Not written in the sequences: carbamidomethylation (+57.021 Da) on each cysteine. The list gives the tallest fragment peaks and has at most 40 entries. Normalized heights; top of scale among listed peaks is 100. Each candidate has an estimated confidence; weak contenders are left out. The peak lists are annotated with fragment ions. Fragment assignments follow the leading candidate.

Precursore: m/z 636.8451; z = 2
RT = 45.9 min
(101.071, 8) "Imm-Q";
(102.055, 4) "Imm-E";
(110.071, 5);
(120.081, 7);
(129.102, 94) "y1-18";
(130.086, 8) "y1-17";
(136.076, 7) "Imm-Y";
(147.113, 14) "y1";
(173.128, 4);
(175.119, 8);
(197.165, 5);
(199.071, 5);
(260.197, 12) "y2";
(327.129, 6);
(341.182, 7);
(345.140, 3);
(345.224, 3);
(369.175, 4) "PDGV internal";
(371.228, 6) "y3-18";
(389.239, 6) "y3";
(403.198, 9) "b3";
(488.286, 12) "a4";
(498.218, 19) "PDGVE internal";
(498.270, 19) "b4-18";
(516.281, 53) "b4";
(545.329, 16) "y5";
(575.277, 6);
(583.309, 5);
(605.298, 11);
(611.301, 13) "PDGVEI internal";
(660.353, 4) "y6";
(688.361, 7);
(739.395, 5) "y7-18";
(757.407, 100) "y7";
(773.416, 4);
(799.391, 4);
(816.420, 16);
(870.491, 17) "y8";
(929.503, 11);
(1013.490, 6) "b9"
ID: (pyro)-QYKLPDGVEIK (0.99)
Molecular formula: C59H93N13O18
Theoretical neutral mass: 1271.6762 Da
Explained intensity: 79%
Protein: Heat shock protein beta-3 (HSPB3, Q12988)
Protein positions: 117-127
Neutral mass: 1271.676 Da
Order not fixed by the main ion series: Q1-K3, G7-V8

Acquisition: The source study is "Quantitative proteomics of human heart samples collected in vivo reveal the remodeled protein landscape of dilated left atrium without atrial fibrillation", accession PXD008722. The sample is from Homo sapiens. The sample: material: right atrium biopsy; clinical group: mitral valve regurgitation; fraction: 12. Proteins were cut into peptides with trypsin. These are HCD spectra acquired on Q Exactive.